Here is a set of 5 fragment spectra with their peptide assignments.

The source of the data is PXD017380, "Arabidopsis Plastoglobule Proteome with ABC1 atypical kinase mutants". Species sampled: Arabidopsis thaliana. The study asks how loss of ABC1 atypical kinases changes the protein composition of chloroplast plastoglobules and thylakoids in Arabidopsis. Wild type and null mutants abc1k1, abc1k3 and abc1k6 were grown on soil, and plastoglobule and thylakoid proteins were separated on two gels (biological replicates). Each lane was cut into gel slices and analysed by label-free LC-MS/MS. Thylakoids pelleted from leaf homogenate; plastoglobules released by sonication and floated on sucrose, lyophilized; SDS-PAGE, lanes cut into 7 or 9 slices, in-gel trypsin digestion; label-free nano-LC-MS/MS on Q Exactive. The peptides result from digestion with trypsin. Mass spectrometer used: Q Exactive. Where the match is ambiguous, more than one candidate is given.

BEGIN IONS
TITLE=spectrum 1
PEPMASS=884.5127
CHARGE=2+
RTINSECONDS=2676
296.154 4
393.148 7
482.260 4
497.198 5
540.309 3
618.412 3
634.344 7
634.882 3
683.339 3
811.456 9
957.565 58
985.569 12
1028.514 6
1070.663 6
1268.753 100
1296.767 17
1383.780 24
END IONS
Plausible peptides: {"GLLTDPTLPLLTDSALK": "good"}
Elemental formula: C80H138N18O26 | Explained intensity: 77% | Observed mass: 1767.011 Da
Interpreted peaks: b5-H2O+ at 482.260 | PLLTD internal at 540.309 | y6+ at 634.344 | y12++ at 634.882 | b8+ at 811.456 | y9+ at 957.565 | y12+ at 1268.753 | y13+ at 1383.780

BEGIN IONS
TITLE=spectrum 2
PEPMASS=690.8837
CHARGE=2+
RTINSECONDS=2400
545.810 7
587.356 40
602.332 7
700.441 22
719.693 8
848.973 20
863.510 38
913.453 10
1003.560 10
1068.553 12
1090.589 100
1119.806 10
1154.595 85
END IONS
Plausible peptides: {"IISGM(+15.99)YLGEILR": "good"}
Elemental formula: C62H105N15O18S | Explained intensity: 80% | Observed mass: 1379.753 Da
Interpreted peaks: y5+ at 587.356 | y6+ at 700.441 | y7+ at 863.510 | y9-CH4SO+ at 1003.560 | y10-CH4SO+ at 1090.589 | y10+ at 1154.595

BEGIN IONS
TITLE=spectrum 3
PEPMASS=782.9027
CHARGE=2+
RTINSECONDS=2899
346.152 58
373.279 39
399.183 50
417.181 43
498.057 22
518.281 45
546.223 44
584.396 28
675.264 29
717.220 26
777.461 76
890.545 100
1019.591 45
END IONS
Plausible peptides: {"(-17.03)-QFSAEEISSMVLIK": "good"}
Elemental formula: C70H113N15O23S | Explained intensity: 62% | Observed mass: 1563.791 Da
Interpreted peaks: y3+ at 373.279 | b4+ at 417.181 | b5+ at 546.223 | b6+ at 675.264 | y7+ at 777.461 | y8+ at 890.545 | y9+ at 1019.591

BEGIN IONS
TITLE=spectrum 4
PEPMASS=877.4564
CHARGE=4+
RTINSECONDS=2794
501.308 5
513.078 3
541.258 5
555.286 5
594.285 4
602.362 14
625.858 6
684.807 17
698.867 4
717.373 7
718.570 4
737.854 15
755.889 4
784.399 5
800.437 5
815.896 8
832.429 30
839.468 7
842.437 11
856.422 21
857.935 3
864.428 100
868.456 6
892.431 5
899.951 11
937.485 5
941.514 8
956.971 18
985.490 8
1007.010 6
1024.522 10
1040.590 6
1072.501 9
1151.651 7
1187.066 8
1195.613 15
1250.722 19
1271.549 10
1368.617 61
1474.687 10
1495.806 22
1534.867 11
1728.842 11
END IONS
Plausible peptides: {"MNPLVSLLHLYDVVNAPGVTADVSHM(+15.99)DTGAVVR": "good"}
Elemental formula: C153H248N42O48S2 | Explained intensity: 43% | Observed mass: 3505.796 Da
Interpreted peaks: y5+ at 501.308 | PGVTAD internal at 541.258 | b5+ at 555.286 | y11++ at 594.285 | y6+ at 602.362 | b12++ at 698.867 | y14++ at 737.854 | y16++ at 815.896 | y8+ at 864.428 | y18++ at 899.951 | y9-CH4SO+ at 937.485 | y19++ at 956.971 | y10-CH4SO+ at 1024.522 | y14+ at 1474.687 | b13+ at 1495.806

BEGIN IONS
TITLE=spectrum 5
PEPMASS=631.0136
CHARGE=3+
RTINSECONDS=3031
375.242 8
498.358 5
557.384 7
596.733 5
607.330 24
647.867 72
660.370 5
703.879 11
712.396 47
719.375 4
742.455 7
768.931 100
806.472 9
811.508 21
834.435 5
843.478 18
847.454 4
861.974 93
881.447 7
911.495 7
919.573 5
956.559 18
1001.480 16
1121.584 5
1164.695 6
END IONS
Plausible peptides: {"APWLEPLRGPNGLDLSR": "good"}
Elemental formula: C85H135N25O24 | Explained intensity: 71% | Species: Arabidopsis thaliana | Observed mass: 1890.019 Da
Interpreted peaks: y3+ at 375.242 | b11-H2O++ at 607.330 | y12++ at 647.867 | y6+ at 660.370 | y13-NH3++ at 703.879 | y13++ at 712.396 | y14++ at 768.931 | y15++ at 861.974